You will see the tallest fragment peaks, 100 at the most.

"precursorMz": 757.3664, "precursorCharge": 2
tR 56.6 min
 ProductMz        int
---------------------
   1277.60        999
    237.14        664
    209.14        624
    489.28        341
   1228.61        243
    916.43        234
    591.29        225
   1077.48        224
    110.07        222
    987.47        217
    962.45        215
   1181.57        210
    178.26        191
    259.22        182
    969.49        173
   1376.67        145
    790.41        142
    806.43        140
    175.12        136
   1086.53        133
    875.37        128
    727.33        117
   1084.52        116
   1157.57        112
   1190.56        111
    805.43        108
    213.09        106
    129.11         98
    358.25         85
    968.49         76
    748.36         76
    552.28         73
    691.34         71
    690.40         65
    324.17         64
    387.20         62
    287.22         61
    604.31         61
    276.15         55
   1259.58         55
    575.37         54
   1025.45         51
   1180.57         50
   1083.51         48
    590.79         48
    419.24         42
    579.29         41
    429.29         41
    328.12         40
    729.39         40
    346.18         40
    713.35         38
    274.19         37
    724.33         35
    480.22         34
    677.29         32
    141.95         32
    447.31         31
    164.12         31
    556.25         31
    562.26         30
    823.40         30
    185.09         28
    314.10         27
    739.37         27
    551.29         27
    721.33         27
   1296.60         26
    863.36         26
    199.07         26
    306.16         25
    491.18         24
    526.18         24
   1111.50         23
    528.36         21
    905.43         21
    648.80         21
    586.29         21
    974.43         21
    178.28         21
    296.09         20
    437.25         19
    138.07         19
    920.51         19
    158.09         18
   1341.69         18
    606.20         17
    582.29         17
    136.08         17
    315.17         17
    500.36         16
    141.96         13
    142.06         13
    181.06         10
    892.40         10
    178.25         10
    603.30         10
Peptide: HVSIDGDVSDGGTVR 99%
Chemical formula: C61H100N20O25; Theoretical neutral mass: 1512.7168 Da; Precursor error: +0.9 ppm; Explained intensity: 53%; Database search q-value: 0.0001; From protein: RND family efflux transporter protein (NXC12_PE00414, A0AAN1ENF4); Position in protein: 314-328; Organism: Rhizobium etli; Neutral mass: 1512.718 Da; Residues whose order the peaks leave open: G11-T13
Annotated peaks: 110.07 [imm(H)] | 158.09 [y_1-NH3] | 175.12 [y_1] | 209.14 [a_2] | 237.14 [b_2] | 274.19 [y_2] | 306.16 [b_3-H2O] | 315.17 [GGTV internal] | 324.17 [b_3] | 419.24 [b_4-H2O] | 437.25 [b_4] | 489.28 [y_5] | 552.28 [b_5] | 586.29 [y_6-H2O] | 591.29 [b_6-H2O] | 604.31 [y_6] | 691.34 [y_7] | 724.33 [b_7] | 748.36 [precursor-H2O 2+] | 790.41 [y_8] | 823.40 [b_8] | 905.43 [y_9] | 962.45 [y_10] | 1025.45 [b_10] | 1077.48 [y_11] | 1190.56 [y_12] | 1259.58 [y_13-H2O] | 1277.60 [y_13] | 1376.67 [y_14]

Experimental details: Biological source: Rhizobium etli CFN 42. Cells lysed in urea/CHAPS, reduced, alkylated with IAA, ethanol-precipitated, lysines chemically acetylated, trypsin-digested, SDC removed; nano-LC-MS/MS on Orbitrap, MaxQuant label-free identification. Sample conditions: strain: CFN42; material: free-living cells; setting: free-living culture; time: 6 h growth; medium: minimal medium with ammonium chloride and succinate. Proteins were digested with trypsin. Fragment spectra were generated by HCD and measured on LTQ.